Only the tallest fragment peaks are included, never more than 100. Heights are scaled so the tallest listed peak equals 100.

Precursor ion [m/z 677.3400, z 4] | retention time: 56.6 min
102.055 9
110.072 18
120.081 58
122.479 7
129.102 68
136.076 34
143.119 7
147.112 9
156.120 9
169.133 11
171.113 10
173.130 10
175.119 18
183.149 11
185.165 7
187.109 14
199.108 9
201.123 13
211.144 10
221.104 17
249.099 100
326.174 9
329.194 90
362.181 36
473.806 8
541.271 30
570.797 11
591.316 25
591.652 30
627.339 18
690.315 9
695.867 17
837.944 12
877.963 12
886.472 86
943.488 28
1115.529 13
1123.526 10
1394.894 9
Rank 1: (pyro)-QHIVNDMNPGNLHLFINAYNSRR, probability 99%
Elemental formula: C118H180N38O34S; Explained intensity: 59%; Cleavages seen: 10 of 22; Source protein: Protein NDRG1 (NDRG1, Q92597); Residues: 213-235; Protein's organism: Homo sapiens; Order not shown by the fragments: Q1-H2, V4-D6, G10-L12, F15-R22
Matched peaks:
y1: 175.119
y9^2+: 570.797
y10^2+: 627.339
y11^2+: 695.867
y14^2+: 837.944
y15^2+: 886.472
y15^3+: 591.316
y16^2+: 943.488
b2: 249.099
b3: 362.181
b6: 690.315
y15-NH3^2+: 877.963
a2: 221.104
Imm-H: 110.072
Imm-F: 120.081
Imm-Y: 136.076
y15^3+ isotope: 591.652

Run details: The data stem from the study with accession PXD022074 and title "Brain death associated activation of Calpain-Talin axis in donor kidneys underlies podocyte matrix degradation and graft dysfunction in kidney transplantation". Organism of origin: Homo sapiens. Recorded for this sample: run type: fraction series; material: kidney cortex biopsy, pooled; fraction: gel slice 15. Proteins were digested with trypsin. Mass spectrometer used: Q Exactive HF.